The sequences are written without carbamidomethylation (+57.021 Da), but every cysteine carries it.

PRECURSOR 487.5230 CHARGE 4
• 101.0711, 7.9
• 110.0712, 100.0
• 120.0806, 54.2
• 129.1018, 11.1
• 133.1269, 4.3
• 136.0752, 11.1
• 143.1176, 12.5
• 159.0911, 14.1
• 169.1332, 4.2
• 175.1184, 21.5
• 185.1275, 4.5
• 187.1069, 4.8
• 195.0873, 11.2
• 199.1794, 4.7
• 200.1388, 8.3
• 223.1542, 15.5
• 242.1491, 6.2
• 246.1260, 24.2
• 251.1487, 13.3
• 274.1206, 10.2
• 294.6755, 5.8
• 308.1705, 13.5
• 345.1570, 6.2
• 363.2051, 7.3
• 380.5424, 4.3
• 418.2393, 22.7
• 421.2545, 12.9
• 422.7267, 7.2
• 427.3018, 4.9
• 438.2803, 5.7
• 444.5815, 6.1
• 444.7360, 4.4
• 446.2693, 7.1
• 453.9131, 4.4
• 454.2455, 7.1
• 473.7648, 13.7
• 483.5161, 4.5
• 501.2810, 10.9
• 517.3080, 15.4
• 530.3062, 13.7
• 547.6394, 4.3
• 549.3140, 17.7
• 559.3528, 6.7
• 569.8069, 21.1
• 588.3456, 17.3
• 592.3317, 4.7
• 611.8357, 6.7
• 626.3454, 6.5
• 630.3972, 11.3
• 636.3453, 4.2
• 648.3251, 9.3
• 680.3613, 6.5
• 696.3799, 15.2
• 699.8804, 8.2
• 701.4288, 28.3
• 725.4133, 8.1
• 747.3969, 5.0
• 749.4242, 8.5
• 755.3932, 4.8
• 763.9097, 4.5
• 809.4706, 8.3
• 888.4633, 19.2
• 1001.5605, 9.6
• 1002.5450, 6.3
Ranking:
- HGILQFLHIYHAVKDR - almost certain, 99%
Modified residues: none
Monoisotopic mass: 1946.0639 Da
Matched intensity: 68%
Species: Homo sapiens
Precursor neutral mass: 1946.063 Da
Residues the ladder does not order: H1-G2, K14-D15
Ion assignments:
101.0711  imm Q
110.0712  imm H
120.0806  imm F
136.0752  imm Y
175.1184  y1+
195.0873  b2+
223.1542  int(LH-CO)
242.1491  int(LQ)
251.1487  int(LH)
294.6755  y5++
308.1705  b3+
363.2051  y6++
418.2393  y3+
421.2545  b4+
444.7360  y7++
453.9131  b11+++
454.2455  b11+++ M+1
473.7648  b8++
501.2810  y8++
517.3080  y4+
530.3062  b9++
549.3140  b5+
569.8069  y9++
588.3456  y5+
611.8357  b10++
626.3454  y10++
680.3613  b11++
696.3799  b6+
699.8804  y11++
755.3932  y12-NH3++
763.9097  y12++
809.4706  b7+
888.4633  y7+
1001.5605  y8+

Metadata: organism=Homo sapiens. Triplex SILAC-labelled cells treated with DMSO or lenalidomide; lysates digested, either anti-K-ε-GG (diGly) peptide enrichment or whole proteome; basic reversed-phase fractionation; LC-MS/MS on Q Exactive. Sample details: extract: whole proteome; method: triplex SILAC (light/medium/heavy), basic reversed-phase fractionation, Q Exactive; silac mix: light lenalidomide 1 uM, medium lenalidomide 10 uM, heavy DMSO; fraction: 15. The enzyme used for digestion was trypsin. Fragmented by HCD.